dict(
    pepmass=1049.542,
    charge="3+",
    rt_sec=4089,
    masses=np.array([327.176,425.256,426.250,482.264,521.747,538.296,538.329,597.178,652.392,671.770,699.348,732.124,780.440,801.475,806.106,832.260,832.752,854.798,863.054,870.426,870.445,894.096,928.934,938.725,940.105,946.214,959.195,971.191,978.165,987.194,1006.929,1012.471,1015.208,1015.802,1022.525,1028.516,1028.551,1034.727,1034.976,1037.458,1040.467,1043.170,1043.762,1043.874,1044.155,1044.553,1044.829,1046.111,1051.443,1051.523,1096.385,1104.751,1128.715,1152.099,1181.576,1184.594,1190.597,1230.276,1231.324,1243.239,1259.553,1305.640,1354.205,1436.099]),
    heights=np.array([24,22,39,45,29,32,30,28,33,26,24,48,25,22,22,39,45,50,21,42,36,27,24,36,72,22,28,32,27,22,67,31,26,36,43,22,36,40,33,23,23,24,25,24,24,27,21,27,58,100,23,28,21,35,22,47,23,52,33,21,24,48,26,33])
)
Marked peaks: 482.26 = y(4)+, 538.33 = b(5)+, 780.44 = b(8)+ +NGA, 1051.52 = y(9)-NH3+, 1152.10 = b(22)-H2O++, 1043.87 = prec-NH3+++
ID: (-17.03)-QLTVLNGAM(+15.99)VSTPHYSPGLLIEKTDAYTK (confidence 60%); or something else (confidence 40%)

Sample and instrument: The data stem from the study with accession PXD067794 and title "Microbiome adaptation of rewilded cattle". The sample material stems from Bos taurus. Conditions of this sample: material: feces; setting: rewilded free-ranging herd, forest and coastal foraging; extract: microbial cell protein, in-gel tryptic digest. Digestion enzyme: trypsin. Source instrument: timsTOF Pro.